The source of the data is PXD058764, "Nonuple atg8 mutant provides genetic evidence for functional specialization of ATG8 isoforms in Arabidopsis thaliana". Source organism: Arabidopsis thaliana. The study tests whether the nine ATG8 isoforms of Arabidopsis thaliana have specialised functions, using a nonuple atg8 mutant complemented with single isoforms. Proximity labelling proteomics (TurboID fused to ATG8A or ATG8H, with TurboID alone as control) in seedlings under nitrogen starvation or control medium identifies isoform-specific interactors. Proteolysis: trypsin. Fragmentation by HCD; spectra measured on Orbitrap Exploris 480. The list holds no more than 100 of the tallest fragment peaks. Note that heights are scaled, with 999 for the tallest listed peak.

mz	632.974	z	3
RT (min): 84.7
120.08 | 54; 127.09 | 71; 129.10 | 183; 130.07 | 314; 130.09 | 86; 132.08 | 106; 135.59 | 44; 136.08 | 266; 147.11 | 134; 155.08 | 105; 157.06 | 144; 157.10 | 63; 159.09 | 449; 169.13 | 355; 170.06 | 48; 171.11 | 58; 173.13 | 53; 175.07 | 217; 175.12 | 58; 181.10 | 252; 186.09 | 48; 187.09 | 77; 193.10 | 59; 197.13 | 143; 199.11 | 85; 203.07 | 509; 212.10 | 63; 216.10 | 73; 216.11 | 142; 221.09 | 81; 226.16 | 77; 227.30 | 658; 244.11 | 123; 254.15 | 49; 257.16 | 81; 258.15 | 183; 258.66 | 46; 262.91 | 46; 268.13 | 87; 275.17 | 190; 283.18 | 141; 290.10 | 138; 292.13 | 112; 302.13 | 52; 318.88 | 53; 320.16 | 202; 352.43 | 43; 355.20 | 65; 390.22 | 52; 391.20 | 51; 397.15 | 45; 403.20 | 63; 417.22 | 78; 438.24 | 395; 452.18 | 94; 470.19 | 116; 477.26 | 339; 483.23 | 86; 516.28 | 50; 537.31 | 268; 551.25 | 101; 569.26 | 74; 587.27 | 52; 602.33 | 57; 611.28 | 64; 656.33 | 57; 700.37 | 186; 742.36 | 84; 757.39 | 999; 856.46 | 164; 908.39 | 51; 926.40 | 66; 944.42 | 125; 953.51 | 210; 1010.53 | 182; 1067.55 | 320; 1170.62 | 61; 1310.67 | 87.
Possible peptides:
1. SDSPTVGWGGPVGYVYQK, probability 0.99
Modifications: none | Formula: C87H125N21O27 | Monoisotopic mass: 1895.9054 Da | Explained intensity: 74% | Bonds covered: 13 of 17 | Measured neutral mass: 1895.900 Da | Order taken from the database: S1-D2, P4-V6, G7-W8
Peak identities:
147.11,y1
275.17,y2
438.24,y3
537.31,y4
700.37,y5
757.39,y6
856.46,y7
953.51,y8
477.26,y8^2
1010.53,y9
1067.55,y10
1310.67,y12
203.07,b2
290.10,b3
587.27,b6
944.42,b10
129.10,y1-H2O
130.09,y1-NH3
257.16,y2-H2O
258.15,y2-NH3
470.19,b5-H2O
569.26,b6-H2O
926.40,b10-H2O
175.07,a2
127.09,int. GP-CO
155.08,int. GP
157.10,int. VG
169.13,int. PV-CO
171.11,int. PT-CO
181.10,int. PT-H2O
193.10,int. GY-CO
197.13,int. PV
199.11,int. PT
212.10,int. GGP
216.11,int. GW-CO
221.09,int. GY
244.11,int. GW
254.15,int. GPV
292.13,int. YQ
320.16,int. VGY
355.20,int. PTVG
391.20,int. VYQ
417.22,int. PVGY
483.23,int. GYVY
516.28,int. PVGYV
136.08,Imm-Y
159.09,Imm-W